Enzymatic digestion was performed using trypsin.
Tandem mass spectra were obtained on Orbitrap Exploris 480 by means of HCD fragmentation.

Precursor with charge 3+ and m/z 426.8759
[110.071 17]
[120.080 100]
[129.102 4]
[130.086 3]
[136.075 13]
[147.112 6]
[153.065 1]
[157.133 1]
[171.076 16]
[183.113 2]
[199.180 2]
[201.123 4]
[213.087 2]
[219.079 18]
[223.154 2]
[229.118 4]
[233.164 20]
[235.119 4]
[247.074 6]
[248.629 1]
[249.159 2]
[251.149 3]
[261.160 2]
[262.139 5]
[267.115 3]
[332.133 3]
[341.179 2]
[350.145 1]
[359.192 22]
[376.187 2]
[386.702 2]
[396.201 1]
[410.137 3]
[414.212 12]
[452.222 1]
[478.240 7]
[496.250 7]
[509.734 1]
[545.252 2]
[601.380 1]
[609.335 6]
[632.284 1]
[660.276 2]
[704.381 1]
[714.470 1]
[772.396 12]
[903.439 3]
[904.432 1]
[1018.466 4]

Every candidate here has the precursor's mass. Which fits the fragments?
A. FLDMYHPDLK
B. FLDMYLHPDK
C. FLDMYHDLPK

FLDMYLHPDK, candidate B. For the b and y ions, the match counts are 10 for A, 14 for B and 10 for C.

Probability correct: 0.99
Ion assignments: 120.080 [immonium F], 359.192 [y(3)], 233.164 [a(2)], 219.079 [internal DM-CO], 110.071 [immonium H], 136.075 [immonium Y], 772.396 [y(6)], 414.212 [internal YLH], 496.250 [y(4)], 478.240 [y(4)-H2O], 247.074 [internal DM], 147.112 [y(1)], 609.335 [y(5)], 262.139 [y(2)], 201.123 [internal LD-CO], 235.119 [internal HP], 129.102 [y(1)-H2O], 229.118 [internal LD], 1018.466 [y(8)], 251.149 [internal LH], 903.439 [y(7)], 410.137 [internal DMY], 130.086 [y(1)-NH3], 341.179 [y(3)-H2O], 376.187 [b(3)], 386.702 [y(6) 2+], 261.160 [b(2)], 223.154 [internal LH-CO], 545.252 [internal MYLH], 213.087 [internal PD], 452.222 [y(7) 2+], 509.734 [y(8) 2+], 248.629 [y(4) 2+], 350.145 [internal HPD]